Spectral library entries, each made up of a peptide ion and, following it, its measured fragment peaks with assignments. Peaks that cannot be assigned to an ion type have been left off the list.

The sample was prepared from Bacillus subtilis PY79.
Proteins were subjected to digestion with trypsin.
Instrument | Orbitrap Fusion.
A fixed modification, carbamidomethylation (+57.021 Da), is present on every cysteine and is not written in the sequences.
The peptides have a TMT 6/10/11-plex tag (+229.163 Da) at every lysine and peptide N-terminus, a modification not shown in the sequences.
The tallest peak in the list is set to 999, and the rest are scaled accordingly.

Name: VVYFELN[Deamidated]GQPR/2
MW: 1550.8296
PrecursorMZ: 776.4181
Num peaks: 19
101.071 65 immonium Q
120.081 145 immonium F
136.076 228 immonium Y
175.119 232 y1
230.171 999 cleaved tag
255.146 164 y2-NH3
272.172 77 y2
301.244 175 a1
329.239 274 b1
428.308 174 b2
457.253 453 y4
591.372 189 b3
685.366 53 y6
738.442 101 b4
867.484 183 b5
961.478 49 y8
1095.595 83 b7
1124.541 102 y9
1223.610 130 y10
How sure: 98%